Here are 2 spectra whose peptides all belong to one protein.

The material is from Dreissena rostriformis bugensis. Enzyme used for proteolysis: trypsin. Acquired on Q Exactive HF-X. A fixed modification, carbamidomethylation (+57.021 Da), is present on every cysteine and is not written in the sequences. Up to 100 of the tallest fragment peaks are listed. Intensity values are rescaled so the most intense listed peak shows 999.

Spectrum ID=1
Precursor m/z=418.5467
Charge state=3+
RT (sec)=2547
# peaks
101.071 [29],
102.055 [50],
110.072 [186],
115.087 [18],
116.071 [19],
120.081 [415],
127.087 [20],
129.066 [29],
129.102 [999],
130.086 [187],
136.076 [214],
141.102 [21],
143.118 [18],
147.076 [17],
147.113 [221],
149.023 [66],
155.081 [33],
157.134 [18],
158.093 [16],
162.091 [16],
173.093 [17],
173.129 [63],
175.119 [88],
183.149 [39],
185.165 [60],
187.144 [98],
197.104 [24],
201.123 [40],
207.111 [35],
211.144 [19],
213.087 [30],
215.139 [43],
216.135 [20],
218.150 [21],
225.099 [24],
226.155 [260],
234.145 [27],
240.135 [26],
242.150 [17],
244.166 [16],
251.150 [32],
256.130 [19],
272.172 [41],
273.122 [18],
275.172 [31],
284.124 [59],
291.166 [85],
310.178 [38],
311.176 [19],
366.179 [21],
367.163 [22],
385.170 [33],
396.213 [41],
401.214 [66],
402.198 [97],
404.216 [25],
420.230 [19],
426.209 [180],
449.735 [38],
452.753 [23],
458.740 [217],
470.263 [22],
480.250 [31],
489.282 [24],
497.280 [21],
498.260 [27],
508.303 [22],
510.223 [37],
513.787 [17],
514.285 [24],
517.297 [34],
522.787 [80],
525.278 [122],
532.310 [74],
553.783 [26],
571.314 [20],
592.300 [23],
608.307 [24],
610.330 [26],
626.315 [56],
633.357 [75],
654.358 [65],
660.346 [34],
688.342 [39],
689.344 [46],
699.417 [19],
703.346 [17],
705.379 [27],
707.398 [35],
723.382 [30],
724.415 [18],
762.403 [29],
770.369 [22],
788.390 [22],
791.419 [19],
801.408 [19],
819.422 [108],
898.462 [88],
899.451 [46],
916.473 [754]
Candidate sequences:
1. FSDLHHLEGAK (prob. 99%)
Identified fragments:
147.113 → y1+
218.150 → y2+
275.172 → y3+
404.216 → y4+
517.297 → y5+
654.358 → y6+
791.419 → y7+
396.213 → y7++
452.753 → y8++
553.783 → y10++
129.102 → y1-H2O+
130.086 → y1-NH3+
201.123 → y2-NH3+
207.111 → a2+
102.055 → Imm-E
110.072 → Imm-H
120.081 → Imm-F

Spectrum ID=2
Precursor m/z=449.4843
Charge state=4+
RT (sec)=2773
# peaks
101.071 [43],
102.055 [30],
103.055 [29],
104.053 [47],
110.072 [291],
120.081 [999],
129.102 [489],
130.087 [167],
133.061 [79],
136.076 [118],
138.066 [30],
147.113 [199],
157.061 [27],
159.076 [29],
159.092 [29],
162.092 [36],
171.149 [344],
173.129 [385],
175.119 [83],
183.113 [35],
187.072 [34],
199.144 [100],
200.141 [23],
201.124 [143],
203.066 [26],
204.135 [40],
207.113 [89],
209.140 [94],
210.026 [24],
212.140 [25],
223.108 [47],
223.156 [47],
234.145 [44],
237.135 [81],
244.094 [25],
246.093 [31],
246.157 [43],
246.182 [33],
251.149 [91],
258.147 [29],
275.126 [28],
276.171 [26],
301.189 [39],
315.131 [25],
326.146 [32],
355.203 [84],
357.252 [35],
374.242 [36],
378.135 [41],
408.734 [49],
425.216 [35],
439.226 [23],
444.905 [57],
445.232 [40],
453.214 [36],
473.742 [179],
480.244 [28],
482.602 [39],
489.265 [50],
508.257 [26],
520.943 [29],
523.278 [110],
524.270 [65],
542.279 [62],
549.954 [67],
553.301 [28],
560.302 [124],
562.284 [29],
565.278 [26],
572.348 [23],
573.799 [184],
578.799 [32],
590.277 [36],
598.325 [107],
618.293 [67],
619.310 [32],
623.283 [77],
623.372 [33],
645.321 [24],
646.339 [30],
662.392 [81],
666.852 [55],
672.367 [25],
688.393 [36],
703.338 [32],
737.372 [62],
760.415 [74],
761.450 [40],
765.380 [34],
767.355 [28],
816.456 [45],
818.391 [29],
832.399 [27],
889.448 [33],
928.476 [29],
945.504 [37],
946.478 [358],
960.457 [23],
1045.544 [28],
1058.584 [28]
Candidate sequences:
1. FSDLHHLEGAKADQVK (prob. 99%)
Identified fragments:
147.113 → y1+
246.182 → y2+
374.242 → y3+
489.265 → y4+
560.302 → y5+
688.393 → y6+
816.456 → y8+
408.734 → y8++
945.504 → y9+
1058.584 → y10+
598.325 → y11++
666.852 → y12++
444.905 → y12+++
482.602 → y13+++
520.943 → y14+++
549.954 → y15+++
129.102 → y1-H2O+
130.087 → y1-NH3+
928.476 → y9-NH3+
832.399 → b7-H2O+
645.321 → b12-NH3++
207.113 → a2+
445.232 → precursor-NH3++++
315.131 → int(ADQ)
101.071 → Imm-Q
102.055 → Imm-E
110.072 → Imm-H
120.081 → Imm-F

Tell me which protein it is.
EF-hand domain-containing protein (DPMN_065614, A0A9D3YXI5, Dreissena polymorpha).

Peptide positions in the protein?
FSDLHHLEGAK (37-47), FSDLHHLEGAKADQVK (37-52).

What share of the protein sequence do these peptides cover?
They cover 9% of the protein, 16 of its 180 residues.